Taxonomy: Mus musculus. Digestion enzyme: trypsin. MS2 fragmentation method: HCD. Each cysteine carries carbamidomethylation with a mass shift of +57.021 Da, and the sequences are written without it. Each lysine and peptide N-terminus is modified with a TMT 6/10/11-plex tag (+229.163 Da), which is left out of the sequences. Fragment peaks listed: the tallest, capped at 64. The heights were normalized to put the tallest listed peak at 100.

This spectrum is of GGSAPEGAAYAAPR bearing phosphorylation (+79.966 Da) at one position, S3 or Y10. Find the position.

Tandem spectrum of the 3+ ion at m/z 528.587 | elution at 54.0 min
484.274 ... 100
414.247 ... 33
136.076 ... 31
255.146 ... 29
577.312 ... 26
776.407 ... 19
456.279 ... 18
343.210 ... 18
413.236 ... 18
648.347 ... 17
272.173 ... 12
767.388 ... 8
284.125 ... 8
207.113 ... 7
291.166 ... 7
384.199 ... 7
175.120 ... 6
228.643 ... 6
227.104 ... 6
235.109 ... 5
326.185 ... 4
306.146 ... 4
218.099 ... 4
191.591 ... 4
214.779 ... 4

Modification at S3 explains y5 at 577.312, y6 at 648.347 and y8 at 776.407; modification at Y10 does not. The peptide is GGS[+79.9663]APEGAAYAAPR, with the modification on S3.

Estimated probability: 99%
Annotated peaks: 175.120: y1, 272.173: y2, 343.210: y3, 414.247: y4, 577.312: y5, 648.347: y6, 776.407: y8, 255.146: y2-17, 326.185: y3-17, 413.236: b3-98, 484.274: b4-98, 767.388: b7-98, 207.113: int AY-28, 227.104: int PE, 235.109: int AY, 284.125: int PEG, 306.146: int AAY, 136.076: imm Y